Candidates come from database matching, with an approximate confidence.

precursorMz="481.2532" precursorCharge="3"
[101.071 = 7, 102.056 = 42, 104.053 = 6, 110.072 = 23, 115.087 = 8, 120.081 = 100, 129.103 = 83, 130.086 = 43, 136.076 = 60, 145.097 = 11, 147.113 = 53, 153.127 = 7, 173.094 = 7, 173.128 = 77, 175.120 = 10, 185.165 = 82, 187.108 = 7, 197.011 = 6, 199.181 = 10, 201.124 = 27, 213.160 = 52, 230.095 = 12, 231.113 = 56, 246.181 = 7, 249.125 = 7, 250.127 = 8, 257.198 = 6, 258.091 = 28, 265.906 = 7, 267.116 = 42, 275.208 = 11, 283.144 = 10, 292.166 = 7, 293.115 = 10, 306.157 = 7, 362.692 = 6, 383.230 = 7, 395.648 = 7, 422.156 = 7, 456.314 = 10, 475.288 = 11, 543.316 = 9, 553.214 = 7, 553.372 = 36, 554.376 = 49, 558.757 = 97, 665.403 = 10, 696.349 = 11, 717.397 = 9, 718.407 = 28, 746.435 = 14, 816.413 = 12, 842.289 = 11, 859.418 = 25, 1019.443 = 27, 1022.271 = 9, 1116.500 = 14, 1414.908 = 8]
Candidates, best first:
1. VLIPC[+57.0215]YEEYKK (confident, 99%)
Theoretical neutral mass: 1440.7323 Da
Error: +3.8 ppm
Explained intensity: 45%
Cleavages seen: 7 of 10
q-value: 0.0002
Source protein: Integrin alpha-9 (Itga9, B8JK39)
Residues: 176-186
Organism: Mus musculus
Order not shown by the fragments: V1-L2, E7-Y9
Assigned peaks: 558.76 (y8++), 129.10 (y1-H2O), 185.17 (a2), 136.08 (imm Y), 147.11 (y1), 213.16 (b2), 130.09 (y1-NH3), 102.06 (imm E), 1019.44 (y7), 859.42 (y6), 1116.50 (y8), 696.35 (y5), 275.21 (y2), 422.16 (YEE internal), 257.20 (y2-H2O)

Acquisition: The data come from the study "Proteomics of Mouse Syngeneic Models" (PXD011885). The biological material was derived from Mus musculus. Sample details: strain: F9; tumor type: teratocarcinoma; extract: membrane-enriched fraction. Peptides were produced with trypsin as the protease. Recorded with HCD fragmentation (instrument: Q Exactive).